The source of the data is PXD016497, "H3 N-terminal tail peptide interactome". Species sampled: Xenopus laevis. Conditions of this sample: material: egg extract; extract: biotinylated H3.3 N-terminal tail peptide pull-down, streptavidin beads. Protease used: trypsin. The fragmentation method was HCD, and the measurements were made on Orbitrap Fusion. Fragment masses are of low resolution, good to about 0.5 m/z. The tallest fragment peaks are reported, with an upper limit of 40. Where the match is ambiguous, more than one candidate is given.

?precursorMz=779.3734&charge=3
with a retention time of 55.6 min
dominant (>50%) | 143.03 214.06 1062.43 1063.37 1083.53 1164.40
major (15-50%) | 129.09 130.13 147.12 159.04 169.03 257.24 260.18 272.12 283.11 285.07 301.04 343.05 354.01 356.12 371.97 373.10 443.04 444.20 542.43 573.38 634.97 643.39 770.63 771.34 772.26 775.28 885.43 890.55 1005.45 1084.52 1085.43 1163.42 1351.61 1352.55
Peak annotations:
y1 147.12
y2 260.18
y4 444.20
y5 573.38
y7 775.28
y8 890.55
y9 1005.45
y10 1062.43
y11 1163.42
y13 1351.61
b2 143.03
b3 214.06
b4 285.07
b5 371.97
b6 443.04
b8 643.39
b10 771.34
y1-H2O 129.09
y3-NH3 356.12
y13 isotope 1352.55
Call: AAAASAAEAGITSTTGDDSDEALLK, probability 99%
Modifications: none
Theoretical neutral mass: 2335.1027 Da
From protein: 26S proteasome non-ATPase regulatory subunit 4 (psmd4.L, A0A1L8FDD6)
Residues: 238-262
Species: Xenopus laevis
Order taken from the database: A7-E8, A9-G10, I11-T12, S13-T14, S19-D20, A22-L23